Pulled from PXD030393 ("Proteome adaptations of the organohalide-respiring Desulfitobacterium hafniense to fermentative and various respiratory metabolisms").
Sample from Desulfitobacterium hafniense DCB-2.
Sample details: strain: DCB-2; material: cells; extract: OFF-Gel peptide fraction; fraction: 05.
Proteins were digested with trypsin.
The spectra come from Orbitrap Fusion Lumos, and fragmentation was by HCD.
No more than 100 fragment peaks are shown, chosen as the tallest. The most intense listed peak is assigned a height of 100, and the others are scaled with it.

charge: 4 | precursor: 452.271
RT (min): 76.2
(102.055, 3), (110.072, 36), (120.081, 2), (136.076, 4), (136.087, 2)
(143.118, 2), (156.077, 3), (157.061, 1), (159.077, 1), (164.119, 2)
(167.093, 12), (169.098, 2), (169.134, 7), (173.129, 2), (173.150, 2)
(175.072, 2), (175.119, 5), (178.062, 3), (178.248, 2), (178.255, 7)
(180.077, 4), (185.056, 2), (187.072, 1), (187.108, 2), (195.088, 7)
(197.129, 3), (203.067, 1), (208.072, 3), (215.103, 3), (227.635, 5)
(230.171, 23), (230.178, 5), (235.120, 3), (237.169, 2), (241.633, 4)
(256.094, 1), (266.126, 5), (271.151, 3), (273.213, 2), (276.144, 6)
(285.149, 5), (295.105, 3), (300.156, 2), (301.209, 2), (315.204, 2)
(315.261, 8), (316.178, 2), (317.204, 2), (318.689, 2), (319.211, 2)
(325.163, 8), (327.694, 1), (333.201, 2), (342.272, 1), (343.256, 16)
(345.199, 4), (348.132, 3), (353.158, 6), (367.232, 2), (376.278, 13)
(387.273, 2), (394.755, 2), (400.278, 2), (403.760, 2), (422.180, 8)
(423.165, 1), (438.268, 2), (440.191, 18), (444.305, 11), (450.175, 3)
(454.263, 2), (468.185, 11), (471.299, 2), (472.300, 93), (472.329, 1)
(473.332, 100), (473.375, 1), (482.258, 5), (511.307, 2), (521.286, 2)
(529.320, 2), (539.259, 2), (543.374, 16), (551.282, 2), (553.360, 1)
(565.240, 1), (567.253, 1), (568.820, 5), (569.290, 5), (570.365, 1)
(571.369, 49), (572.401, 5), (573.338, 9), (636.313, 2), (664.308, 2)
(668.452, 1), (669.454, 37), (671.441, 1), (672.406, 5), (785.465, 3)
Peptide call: [TMT6plex]-IEVVDSAGHPVPK[TMT6plex] (prob. 0.99)
Mods: a TMT 6/10/11-plex tag on the N-terminus and a TMT 6/10/11-plex tag on K13; Monoisotopic mass: 1805.0453 Da; Explained intensity: 69%; Species: Desulfitobacterium hafniense; Neutral mass: 1805.055 Da
Peak assignments:
imm. E 102.055
imm. H 110.072
int. SA 159.077
int. GH-CO 167.093
int. PV-CO 169.134
int. DS-CO 175.072
int. DS-H2O 185.056
int. VD-CO 187.108
int. GH 195.088
int. PV 197.129
int. DS 203.067
int. VD 215.103
intact tag 230.171
int. HP 235.120
y2++ 237.169
int. AGH 266.126
a1 315.261
b1 343.256
int. SAGH 353.158
y1 376.278
y5++ 403.760
a2 444.305
b2 472.300
y2 473.332
y8++ 511.307
a3 543.374
b3-H2O 553.360
y9++ 568.820
b3 571.369
y3 572.401
y4 669.454
b5 785.465